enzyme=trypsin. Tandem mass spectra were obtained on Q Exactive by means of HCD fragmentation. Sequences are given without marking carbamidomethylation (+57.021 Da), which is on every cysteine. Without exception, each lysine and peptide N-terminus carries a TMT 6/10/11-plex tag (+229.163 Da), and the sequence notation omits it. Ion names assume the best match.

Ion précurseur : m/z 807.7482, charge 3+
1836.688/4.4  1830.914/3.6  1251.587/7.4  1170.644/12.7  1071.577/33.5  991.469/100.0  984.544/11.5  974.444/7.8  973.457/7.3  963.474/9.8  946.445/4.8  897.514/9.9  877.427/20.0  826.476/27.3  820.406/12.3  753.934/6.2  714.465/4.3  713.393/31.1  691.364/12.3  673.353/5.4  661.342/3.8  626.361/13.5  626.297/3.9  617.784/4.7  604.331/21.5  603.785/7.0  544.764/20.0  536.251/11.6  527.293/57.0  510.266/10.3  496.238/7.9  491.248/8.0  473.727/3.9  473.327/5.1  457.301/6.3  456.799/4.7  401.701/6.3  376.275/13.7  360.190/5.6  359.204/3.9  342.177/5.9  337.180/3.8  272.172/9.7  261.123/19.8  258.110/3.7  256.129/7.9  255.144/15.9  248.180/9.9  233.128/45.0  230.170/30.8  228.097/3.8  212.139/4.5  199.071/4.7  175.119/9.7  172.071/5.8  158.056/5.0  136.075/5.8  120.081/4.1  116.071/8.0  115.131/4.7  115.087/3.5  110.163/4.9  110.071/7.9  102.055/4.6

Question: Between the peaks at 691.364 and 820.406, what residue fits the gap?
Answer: The spacing comes out at 129.042. That corresponds to glutamate (E), residue mass 129.043.

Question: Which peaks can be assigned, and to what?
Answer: 102.055 (immonium E) | 136.075 (immonium Y) | 172.071 (GN internal) | 175.119 (y1) | 230.170 (intact tag) | 233.128 (PY-CO internal) | 255.144 (y2-NH3) | 256.129 (PAS internal) | 261.123 (PY internal) | 272.172 (y2) | 342.177 (y3-NH3) | 359.204 (y3) | 360.190 (PYV internal) | 491.248 (b2) | 510.266 (y5-NH3) | 527.293 (y5) | 604.331 (b3) | 626.361 (y6) | 673.353 (b4-H2O) | 691.364 (b4) | 713.393 (y7) | 820.406 (b5) | 826.476 (y8) | 877.427 (b6) | 897.514 (y9) | 963.474 (a7) | 973.457 (b7-H2O) | 974.444 (b7-NH3) | 984.544 (y10) | 991.469 (b7) | 1071.577 (y11) | 1170.644 (y12) | 1251.587 (b9)

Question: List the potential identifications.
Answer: TCLSEGNPYVSSALSVPASPR [firm, 99%]

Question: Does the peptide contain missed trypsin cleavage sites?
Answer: No missed sites.

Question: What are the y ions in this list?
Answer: y1, y2, y3, y5, y6, y7, y8, y9, y10, y11 and y12.

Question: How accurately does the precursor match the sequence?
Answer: Since the calculated m/z is 807.7476, the error works out to +0.8 ppm.

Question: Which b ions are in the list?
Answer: b2, b3, b4, b5, b6, b7 and b9.